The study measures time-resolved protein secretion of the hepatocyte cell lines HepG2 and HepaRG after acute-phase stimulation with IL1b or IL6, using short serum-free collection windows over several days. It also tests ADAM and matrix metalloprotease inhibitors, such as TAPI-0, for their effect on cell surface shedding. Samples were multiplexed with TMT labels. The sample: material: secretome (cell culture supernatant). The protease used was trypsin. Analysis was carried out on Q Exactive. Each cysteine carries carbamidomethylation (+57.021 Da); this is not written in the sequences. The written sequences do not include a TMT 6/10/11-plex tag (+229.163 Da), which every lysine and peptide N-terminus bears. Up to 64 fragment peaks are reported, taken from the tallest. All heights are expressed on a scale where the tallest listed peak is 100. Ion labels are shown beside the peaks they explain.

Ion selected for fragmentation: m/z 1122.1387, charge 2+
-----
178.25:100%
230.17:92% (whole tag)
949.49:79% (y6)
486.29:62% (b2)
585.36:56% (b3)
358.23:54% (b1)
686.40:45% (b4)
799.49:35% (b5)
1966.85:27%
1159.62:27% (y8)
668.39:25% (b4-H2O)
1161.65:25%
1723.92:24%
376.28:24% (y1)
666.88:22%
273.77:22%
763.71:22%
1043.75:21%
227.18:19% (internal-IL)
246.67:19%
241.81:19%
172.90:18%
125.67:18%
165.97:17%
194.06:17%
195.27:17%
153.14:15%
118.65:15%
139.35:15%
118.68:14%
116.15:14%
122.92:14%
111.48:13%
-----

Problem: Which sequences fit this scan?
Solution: QQVTILATPLPEESMK
Certainty: 0.99

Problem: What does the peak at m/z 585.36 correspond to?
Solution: The signal at m/z 585.36 corresponds to b3, namely the first 3 residues (QQV), charge 1+.

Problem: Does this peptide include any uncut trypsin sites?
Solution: No site was missed.

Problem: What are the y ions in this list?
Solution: y1, y6 and y8.